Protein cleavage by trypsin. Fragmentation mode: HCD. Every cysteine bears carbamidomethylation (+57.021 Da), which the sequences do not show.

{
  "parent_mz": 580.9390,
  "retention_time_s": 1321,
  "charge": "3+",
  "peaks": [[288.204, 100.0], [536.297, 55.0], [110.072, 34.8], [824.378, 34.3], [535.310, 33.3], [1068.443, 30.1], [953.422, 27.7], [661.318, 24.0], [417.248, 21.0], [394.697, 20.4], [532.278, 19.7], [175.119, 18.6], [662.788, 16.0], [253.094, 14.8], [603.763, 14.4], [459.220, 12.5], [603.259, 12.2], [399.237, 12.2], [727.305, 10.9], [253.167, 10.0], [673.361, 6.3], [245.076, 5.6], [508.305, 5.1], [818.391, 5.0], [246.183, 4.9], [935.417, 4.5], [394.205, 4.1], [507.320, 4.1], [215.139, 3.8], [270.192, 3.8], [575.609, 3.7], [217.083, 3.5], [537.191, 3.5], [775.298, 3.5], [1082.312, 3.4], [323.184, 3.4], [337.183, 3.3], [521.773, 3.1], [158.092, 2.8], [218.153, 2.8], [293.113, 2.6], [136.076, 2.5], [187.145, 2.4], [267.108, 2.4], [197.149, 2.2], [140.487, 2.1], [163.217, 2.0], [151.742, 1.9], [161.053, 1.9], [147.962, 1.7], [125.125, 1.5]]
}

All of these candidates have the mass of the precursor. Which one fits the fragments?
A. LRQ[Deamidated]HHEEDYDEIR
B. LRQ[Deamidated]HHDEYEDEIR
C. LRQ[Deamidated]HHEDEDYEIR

It is B, LRQ[Deamidated]HHDEYEDEIR. Count of matched b and y ions: 13 for A, 18 for B and 14 for C.

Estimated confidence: 0.99
Identified fragments: 288.204 = y2, 536.297 = b4, 110.072 = imm(H), 824.378 = y6, 1068.443 = y8, 953.422 = y7, 661.318 = y5, 417.248 = y3, 394.697 = b6(2+), 532.278 = y4, 175.119 = y1, 662.788 = b10(2+), 253.094 = int. HD, 603.763 = y9(2+)+i, 459.220 = b7(2+), 603.259 = y9(2+), 399.237 = b3, 727.305 = b11(2+), 253.167 = b2-17, 673.361 = b5, 245.076 = int. DE, 508.305 = a4, 935.417 = y7-18, 270.192 = b2, 217.083 = int. DE-28, 337.183 = b5(2+), 158.092 = y1-17, 293.113 = int. EY, 136.076 = imm(Y), 267.108 = int. Q[Deamidated]H